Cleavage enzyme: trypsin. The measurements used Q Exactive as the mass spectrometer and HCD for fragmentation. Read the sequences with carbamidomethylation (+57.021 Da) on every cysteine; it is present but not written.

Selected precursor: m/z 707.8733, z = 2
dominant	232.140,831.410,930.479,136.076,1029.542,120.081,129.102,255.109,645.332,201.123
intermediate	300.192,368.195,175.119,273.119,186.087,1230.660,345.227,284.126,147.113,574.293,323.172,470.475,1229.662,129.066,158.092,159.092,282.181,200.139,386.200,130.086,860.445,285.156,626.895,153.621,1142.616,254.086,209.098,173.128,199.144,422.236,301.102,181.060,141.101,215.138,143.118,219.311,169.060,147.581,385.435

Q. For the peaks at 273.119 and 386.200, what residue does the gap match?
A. A residue mass of 113.084, that of leucine or isoleucine (L/I), matches the observed gap of 113.081.

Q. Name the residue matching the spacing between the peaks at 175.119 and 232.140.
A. The spacing comes out at 57.021. That corresponds to glycine (G), residue mass 57.021.

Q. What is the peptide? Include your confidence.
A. GQSLVVWALNDGR (prob. 99%)

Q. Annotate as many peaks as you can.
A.
a2	158.092
W immonium	159.092
b2-NH3	169.060
int. SL-CO	173.128
y1	175.119
b2	186.087
int. VV	199.144
int. SL	201.123
y2	232.140
b3-H2O	255.109
b3	273.119
int. SLV-H2O	282.181
int. SLV	300.192
y6^2+	323.172
b4-H2O	368.195
b4	386.200
y5	574.293
y6	645.332
y7	831.410
y8	930.479
y9	1029.542
y11	1229.662
y11 M+1	1230.660

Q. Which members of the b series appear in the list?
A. b2, b3 and b4.

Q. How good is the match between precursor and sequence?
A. By calculation the m/z is 707.8755, which means an error of -3.1 ppm.

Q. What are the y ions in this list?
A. y1, y2, y5, y6, y7, y8, y9 and y11.

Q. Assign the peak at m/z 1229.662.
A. The m/z 1229.662 peak is y11, meaning the last 11 residues (SLVVWALNDGR), charge 1+.